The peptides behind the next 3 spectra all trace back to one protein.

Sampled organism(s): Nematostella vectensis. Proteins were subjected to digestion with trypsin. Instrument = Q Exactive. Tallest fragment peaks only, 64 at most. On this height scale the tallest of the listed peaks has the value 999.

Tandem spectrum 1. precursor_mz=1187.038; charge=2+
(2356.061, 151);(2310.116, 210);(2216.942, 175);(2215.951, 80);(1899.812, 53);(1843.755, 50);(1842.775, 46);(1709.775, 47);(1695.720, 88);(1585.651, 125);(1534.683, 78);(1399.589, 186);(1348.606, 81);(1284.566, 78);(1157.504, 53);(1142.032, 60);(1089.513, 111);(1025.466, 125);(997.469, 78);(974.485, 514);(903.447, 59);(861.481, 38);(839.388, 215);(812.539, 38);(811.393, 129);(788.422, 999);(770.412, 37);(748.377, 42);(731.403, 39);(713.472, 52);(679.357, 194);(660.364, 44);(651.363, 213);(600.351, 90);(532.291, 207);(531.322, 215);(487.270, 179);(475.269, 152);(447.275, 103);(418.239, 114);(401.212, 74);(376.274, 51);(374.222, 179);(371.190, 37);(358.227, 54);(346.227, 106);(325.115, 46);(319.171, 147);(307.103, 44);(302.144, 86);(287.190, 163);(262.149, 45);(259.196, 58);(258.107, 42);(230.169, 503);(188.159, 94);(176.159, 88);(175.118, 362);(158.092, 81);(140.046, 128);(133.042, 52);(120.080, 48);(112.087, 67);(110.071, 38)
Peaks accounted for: 175.118 = y1 +R | 262.149 = y2 +S | 319.171 = y3 +G | 418.239 = y4 +V | 531.322 = y5 +L | 660.364 = y6 +E | 731.403 = y7 +A | 788.422 = y8 +G | 903.447 = y9 +D | 974.485 = y10 +A | 1089.513 = y11 +D | 1348.606 = y13 +C[+57.0215]V | 1534.683 = y14 +W | 287.190 = b1 +[+229.1629]-G | 374.222 = b2 +S | 475.269 = b3 +T | 532.291 = b4 +G | 679.357 = b5 +F | 839.388 = b6 +C[+57.0215] | 1025.466 = b7 +W | 1284.566 = b9 +C[+57.0215]V | 1399.589 = b10 +D | 1585.651 = b12 +AD | 158.092 = y1-NH3 | 302.144 = y3-NH3 | 401.212 = y4-NH3 | 770.412 = y8-H2O | 259.196 = a1 | 346.227 = a2 | 447.275 = a3 | 651.363 = a5 | 811.393 = a6 | 997.469 = a7 | 258.107 = int(GAE) | 371.190 = int(GAEL) | 112.087 = immonium R-NH3 | 120.080 = immonium F | 133.042 = immonium C(cam) | 230.169 = whole tag
Candidates, best first:
1. [+229.1629]-GSTGFC[+57.0215]WC[+57.0215]VDADGAELVGSR, 0.99

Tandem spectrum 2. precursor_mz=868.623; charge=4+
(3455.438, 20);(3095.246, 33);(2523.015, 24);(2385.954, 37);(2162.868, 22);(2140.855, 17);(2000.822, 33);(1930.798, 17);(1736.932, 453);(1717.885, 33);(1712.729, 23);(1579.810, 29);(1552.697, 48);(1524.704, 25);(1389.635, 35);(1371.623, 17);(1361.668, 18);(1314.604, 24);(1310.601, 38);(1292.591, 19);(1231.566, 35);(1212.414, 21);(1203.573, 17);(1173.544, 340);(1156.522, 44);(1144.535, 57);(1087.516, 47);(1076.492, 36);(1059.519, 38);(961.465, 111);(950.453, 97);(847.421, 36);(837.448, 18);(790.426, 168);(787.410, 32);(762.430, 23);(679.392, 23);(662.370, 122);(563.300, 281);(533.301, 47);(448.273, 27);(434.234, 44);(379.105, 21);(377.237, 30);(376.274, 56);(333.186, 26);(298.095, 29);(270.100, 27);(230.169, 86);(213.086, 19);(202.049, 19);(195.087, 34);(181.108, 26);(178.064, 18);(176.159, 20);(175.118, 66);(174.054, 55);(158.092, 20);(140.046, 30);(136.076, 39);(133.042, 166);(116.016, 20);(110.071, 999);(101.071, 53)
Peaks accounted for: 175.118 = y1 +R | 333.186 = y3 +GT | 434.234 = y4 +T | 533.301 = y5 +V | 847.421 = y8 +GQE | 961.465 = y9 +N | 1076.492 = y10 +D | 1173.544 = y11 +P | 1310.601 = y12 +H | 3095.246 = y27 | 377.237 = b1 +[+229.1629]-F | 448.273 = b2 +A | 563.300 = b3 +D | 662.370 = b4 +V | 790.426 = b5 +Q | 950.453 = b6 +C[+57.0215] | 1087.516 = b7 +H | 1144.535 = b8 +G | 1231.566 = b9 +S | 1389.635 = b11 +TG | 1552.697 = b12 +Y | 1712.729 = b13 +C[+57.0215] | 1930.798 = b14 +W[+31.9898] | 158.092 = y1-NH3 | 1156.522 = y11-NH3 | 1292.591 = y12-H2O | 1314.604 = b10-H2O | 1371.623 = b11-H2O | 762.430 = a5 | 1059.519 = a7 | 1203.573 = a9 | 1524.704 = a12 | 195.087 = int(HG) | 213.086 = int(PD) | 270.100 = int(C[+57.0215]H-CO) | 298.095 = int(C[+57.0215]H) | 379.105 = int(C[+57.0215]W[+31.9898]) | 101.071 = immonium Q | 110.071 = immonium H | 133.042 = immonium C(cam) | 136.076 = immonium Y | 230.169 = whole tag
Candidates, best first:
1. [+229.1629]-FADVQC[+57.0215]HGSTGYC[+57.0215]W[+31.9898]C[+57.0215]AHPDNGQEVTGTR, 0.90

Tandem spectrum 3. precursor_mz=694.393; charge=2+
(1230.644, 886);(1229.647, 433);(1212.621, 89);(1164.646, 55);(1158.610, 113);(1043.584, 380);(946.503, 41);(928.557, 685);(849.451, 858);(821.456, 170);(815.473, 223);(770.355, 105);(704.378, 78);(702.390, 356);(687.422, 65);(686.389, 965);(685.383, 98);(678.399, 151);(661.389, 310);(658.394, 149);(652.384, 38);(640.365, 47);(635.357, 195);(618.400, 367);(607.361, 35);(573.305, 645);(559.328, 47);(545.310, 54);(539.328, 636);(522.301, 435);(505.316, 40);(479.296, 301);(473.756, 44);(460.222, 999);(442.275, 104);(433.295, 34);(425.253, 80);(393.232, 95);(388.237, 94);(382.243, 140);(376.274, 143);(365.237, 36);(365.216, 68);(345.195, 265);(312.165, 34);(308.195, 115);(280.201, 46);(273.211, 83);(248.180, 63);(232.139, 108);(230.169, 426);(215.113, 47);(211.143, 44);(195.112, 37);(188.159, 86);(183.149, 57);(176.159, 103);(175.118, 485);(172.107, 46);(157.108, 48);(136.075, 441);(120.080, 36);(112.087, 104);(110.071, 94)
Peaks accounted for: 175.118 = y1 +R | 232.139 = y2 +G | 442.275 = y4 +PI | 539.328 = y5 +P | 702.390 = y6 +Y | 815.473 = y7 +I | 928.557 = y8 +L | 1043.584 = y9 +N[+0.9840] | 345.195 = b1 +[+229.1629]-D | 460.222 = b2 +N[+0.9840] | 573.305 = b3 +L | 686.389 = b4 +I | 849.451 = b5 +Y | 946.503 = b6 +P | 157.108 = y1-H2O | 215.113 = y2-NH3 | 425.253 = y4-NH3 | 545.310 = a3 | 658.394 = a4 | 821.456 = a5 | 685.383 = precursor-H2O++ | 183.149 = int(PI-CO) | 195.112 = int(PP) | 211.143 = int(PI) | 308.195 = int(PPI) | 365.216 = int(PPIG) | 112.087 = immonium R-NH3 | 136.075 = immonium Y | 230.169 = whole tag
Candidates, best first:
1. [+229.1629]-DN[+0.9840]LIYPPIGR, 0.99

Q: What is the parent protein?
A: Thyroglobulin type-1 domain-containing protein (NEMVEDRAFT_v1g113598, A7SCV6).

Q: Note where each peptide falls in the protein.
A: FADVQCHGSTGYCWCAHPDNGQEVTGTR (86-113), DNLIYPPIGR (134-143), GSTGFCWCVDADGAELVGSR (161-180).

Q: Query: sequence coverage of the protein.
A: 30% of the protein: 58 of 194 residues.